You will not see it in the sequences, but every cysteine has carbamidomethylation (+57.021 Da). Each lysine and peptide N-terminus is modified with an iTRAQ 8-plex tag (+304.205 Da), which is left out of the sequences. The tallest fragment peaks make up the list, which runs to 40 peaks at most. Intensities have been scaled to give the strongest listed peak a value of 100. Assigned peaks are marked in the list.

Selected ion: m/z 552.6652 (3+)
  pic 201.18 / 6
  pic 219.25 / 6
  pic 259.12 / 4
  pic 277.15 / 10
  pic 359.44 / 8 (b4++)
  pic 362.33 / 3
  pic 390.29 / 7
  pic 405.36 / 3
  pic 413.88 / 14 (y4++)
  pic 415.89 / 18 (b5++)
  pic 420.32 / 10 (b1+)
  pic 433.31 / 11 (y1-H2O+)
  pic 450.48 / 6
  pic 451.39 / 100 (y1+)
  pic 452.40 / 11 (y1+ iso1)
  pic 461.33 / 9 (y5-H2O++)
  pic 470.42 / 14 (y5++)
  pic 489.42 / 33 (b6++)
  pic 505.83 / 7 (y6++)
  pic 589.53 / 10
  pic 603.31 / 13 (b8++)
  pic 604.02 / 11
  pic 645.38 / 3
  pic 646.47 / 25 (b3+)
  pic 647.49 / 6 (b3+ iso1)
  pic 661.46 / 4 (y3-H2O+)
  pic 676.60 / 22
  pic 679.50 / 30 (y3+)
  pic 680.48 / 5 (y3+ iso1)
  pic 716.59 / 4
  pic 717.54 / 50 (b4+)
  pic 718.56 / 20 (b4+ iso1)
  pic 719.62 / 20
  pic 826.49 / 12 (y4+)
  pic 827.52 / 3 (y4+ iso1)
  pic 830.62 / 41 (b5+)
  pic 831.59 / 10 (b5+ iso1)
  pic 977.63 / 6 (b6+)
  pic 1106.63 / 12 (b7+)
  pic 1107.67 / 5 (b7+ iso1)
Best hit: DILALM(ox)EVK
Estimated probability: 0.99
PTMs: oxidation on M6; Chemical formula: C60[13C]14H130N16[15N]2O21S; Bond coverage: 7 of 8; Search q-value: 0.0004; Stretches of unproven order: none

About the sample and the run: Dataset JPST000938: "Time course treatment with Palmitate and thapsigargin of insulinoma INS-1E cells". Sample origin: Rattus rattus. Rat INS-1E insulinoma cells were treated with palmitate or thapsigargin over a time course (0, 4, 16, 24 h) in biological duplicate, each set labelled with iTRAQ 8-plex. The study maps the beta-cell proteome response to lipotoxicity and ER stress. Sample details: material: INS-1E insulinoma cells; strain: INS-1E. Digestion was done with trypsin. Data were collected with CID fragmentation on LTQ Orbitrap Velos. Low-resolution MS/MS; allow 0.5 m/z on fragment masses.